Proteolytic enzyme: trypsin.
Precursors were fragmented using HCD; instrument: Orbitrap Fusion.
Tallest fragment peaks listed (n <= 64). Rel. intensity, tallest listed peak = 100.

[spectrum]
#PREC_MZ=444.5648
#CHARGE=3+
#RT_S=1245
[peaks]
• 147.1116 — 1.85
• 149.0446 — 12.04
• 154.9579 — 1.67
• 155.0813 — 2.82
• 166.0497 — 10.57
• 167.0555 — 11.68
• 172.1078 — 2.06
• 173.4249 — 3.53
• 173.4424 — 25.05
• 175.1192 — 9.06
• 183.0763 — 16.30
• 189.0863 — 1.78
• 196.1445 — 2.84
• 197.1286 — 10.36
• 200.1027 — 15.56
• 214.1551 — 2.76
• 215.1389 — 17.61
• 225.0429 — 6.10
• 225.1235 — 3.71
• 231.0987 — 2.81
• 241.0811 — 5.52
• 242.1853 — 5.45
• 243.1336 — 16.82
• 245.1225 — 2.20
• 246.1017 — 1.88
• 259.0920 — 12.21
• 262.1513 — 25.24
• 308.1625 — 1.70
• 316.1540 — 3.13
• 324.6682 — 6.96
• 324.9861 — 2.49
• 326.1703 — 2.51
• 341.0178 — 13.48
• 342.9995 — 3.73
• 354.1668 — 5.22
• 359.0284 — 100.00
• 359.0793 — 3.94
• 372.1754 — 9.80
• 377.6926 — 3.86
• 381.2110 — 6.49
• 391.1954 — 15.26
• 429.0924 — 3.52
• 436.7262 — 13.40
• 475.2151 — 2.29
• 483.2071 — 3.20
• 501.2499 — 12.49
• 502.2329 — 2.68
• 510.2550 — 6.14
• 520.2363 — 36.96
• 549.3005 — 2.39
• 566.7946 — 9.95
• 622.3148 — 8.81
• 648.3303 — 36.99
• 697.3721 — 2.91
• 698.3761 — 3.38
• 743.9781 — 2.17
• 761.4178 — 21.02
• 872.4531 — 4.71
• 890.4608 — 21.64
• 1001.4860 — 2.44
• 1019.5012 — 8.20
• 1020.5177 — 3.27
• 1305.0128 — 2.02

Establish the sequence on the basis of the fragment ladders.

At charge 3+, a precursor m/z of 444.5648 gives a neutral mass of 1330.673 Da.

The y series is read from the C-terminus and starts from water plus a proton (19.018):
y1 175.1192: +156.1014 = R
y2 262.1513: +87.0321 = S
y3 391.1954: +129.0441 = E
y4 520.2363: +129.0409 = E
y5 648.3303: +128.0940 = K
y6 761.4178: +113.0875 = L/I
y7 890.4608: +129.0430 = E
y8 1019.5012: +129.0404 = E
Last y ion to whole peptide (MH+): 312.18 = unidentified residues

The steps fix [gap 312.18]EELKEESR, where a mass stands for residues that they leave open. I and L are not distinguished.

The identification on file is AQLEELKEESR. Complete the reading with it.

312.18 = AQL (calculated 312.180)
Total: 1330.673 Da calculated, 1330.673 Da from the precursor.

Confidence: 0.99
Labelled peaks:
ion	m/z
a2+	172.1078
y1+	175.1192
b2-NH3+	183.0763
b2+	200.1027
internal LE-CO	215.1389
internal LE-H2O	225.1235
internal EE-CO	231.0987
internal EE-H2O	241.0811
internal LK	242.1853
internal LE	243.1336
y2-NH3+	245.1225
internal EE	259.0920
y2+	262.1513
y5-NH3++	316.1540
y5++	324.6682
internal LEE-H2O	354.1668
internal LEE	372.1754
y6++	381.2110
y3+	391.1954
y7-H2O++	436.7262
y8-H2O++	501.2499
y4-H2O+	502.2329
y8++	510.2550
y4+	520.2363
y9++	566.7946
y10-NH3++	622.3148
y5+	648.3303
y6+	761.4178
y7-H2O+	872.4531
y7+	890.4608
y8-H2O+	1001.4860
y8+	1019.5012